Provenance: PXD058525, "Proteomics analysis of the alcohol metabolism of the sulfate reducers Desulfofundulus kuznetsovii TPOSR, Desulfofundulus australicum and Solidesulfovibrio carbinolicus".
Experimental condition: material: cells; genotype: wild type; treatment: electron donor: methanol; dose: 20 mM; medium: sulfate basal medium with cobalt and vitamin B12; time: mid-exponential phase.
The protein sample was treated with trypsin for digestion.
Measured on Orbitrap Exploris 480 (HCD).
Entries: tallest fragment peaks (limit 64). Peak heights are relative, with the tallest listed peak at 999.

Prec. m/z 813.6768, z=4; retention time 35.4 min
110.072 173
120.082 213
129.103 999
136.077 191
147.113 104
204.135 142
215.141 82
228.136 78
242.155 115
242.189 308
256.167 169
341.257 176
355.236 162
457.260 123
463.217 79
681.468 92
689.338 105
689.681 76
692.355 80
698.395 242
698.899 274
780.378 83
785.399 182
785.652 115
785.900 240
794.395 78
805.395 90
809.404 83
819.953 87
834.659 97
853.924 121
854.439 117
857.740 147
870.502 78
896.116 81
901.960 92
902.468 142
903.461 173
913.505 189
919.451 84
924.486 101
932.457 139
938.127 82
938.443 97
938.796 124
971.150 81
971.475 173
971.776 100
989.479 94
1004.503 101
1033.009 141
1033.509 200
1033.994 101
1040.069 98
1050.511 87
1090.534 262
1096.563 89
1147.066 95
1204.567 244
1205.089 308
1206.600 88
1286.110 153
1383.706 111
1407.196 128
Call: IKVVGALYDIDSGDVHWFGEHPSNANLIGK
Posterior probability: 0.99
Elemental formula: C148H223N39O44
Mass error: +11.4 ppm
Intensity explained: 56%
Stretches of unproven order: I1-K2, G5-L7, I10-D11, G13-D14, F18-H21, P22-I28
Peak labels: 129.103 y1-H2O; 242.189 b2; 1204.567 y22 2+; 785.900 y14 2+ iso1; 120.082 immonium F; 1033.509 y19 2+ iso1; 136.077 immonium Y; 913.505 y9; 785.399 y14 2+; 341.257 b3; 903.461 y16 2+; 110.072 immonium H; 256.167 internal VVG; 1286.110 y23 2+; 857.740 y23 3+; 204.135 y2; 1033.009 y19 2+; 457.260 y9 2+; 853.924 y15 2+; 1383.706 y13; 147.113 y1; 1147.066 y21 2+; 989.479 y18 2+; 681.468 b7; 809.404 parent-NH3 4+; 780.378 b21 3+; 938.127 y26 3+; 971.150 y27 3+; 692.355 y13 2+; 228.136 internal VGA